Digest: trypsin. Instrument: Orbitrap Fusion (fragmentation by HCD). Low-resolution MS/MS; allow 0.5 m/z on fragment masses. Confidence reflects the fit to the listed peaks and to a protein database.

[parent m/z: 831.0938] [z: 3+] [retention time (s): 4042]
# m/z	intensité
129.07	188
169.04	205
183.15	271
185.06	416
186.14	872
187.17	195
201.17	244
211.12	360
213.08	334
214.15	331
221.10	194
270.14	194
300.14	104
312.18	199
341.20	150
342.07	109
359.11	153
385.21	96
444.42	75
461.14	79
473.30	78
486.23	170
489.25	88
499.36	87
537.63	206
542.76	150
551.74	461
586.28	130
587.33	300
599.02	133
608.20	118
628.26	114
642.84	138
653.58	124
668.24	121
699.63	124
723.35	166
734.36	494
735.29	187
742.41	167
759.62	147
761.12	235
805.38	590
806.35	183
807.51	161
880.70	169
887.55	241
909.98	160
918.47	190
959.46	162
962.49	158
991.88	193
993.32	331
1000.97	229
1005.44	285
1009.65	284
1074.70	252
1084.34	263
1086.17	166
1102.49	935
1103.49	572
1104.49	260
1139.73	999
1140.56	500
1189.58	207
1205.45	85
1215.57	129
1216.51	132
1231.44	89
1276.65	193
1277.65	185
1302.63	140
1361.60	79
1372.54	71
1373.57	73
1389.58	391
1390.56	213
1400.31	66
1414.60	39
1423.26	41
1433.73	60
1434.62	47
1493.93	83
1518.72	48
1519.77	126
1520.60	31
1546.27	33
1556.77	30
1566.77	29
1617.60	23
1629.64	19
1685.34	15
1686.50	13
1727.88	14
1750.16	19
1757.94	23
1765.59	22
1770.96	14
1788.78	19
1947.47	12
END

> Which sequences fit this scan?
NVMENSDRGVLSSPSLAFTTPIR [very strong, 99%]

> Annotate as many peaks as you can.
a2 at 186.14; y2-H2O at 270.14; y3 at 385.21; y4 at 486.23; b10^2 or y10^2 at 551.74; y11-H2O^2 at 586.28; y5 at 587.33; b11^2 at 608.20; b12-H2O^2 at 642.84; y6 at 734.36; y6+i at 735.29; y7 at 805.38; y7+i at 806.35; y8 at 918.47; y9 at 1005.44; y19^2 at 1009.65; b10-H2O at 1084.34; y21^2 at 1139.73; y11 at 1189.58; b11 at 1215.57; y12 at 1276.65; y12+i at 1277.65; b12 at 1302.63; a13 at 1361.60; b13 or y13 at 1389.58; b15-NH3 at 1556.77; b17 at 1757.94

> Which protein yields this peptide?
Nucleoporin NUP35 (Nup35, Q8R4R6), residues 246 to 268.

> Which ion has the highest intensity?
m/z 1139.73 is identified as y21^2, representing the last 21 residues (MENSDRGVLSSPSLAFTTPIR), charge 2+.

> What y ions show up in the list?
y3, y4, y5, y6, y7, y8, y9, y11, y12, y19 and y21.

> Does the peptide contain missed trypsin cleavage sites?
Missed cleavage count: 1; located after R8.